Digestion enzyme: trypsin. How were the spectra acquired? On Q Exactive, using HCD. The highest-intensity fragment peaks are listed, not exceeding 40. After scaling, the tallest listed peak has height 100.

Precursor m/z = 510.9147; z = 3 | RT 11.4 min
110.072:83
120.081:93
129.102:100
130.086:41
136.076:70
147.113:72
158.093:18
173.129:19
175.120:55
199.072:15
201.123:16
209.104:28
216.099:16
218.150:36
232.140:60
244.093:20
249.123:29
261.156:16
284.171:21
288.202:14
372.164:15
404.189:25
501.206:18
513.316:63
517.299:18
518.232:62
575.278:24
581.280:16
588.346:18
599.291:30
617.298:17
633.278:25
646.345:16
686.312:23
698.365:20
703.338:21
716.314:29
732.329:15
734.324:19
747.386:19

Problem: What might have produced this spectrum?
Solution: FGHSVAVTDVNGDGR (99%)

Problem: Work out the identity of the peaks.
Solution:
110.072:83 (immonium H)
120.081:93 (immonium F)
129.102:100 (unknown)
130.086:41 (unknown)
136.076:70 (unknown)
147.113:72 (unknown)
158.093:18 (y1-NH3)
173.129:19 (unknown)
175.120:55 (y1)
199.072:15 (unknown)
201.123:16 (unknown)
209.104:28 (unknown)
216.099:16 (unknown)
218.150:36 (unknown)
232.140:60 (y2)
244.093:20 (unknown)
249.123:29 (unknown)
261.156:16 (unknown)
284.171:21 (unknown)
288.202:14 (unknown)
372.164:15 (unknown)
404.189:25 (y4)
501.206:18 (y5-NH3)
513.316:63 (unknown)
517.299:18 (unknown)
518.232:62 (y5)
575.278:24 (unknown)
581.280:16 (b6-H2O)
588.346:18 (unknown)
599.291:30 (b6)
617.298:17 (y6)
633.278:25 (unknown)
646.345:16 (unknown)
686.312:23 (unknown)
698.365:20 (b7)
703.338:21 (unknown)
716.314:29 (unknown)
732.329:15 (y7)
734.324:19 (unknown)
747.386:19 (unknown)

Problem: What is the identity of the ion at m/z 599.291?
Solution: The signal at m/z 599.291 is annotated b6: the first 6 residues (FGHSVA), charge 1+.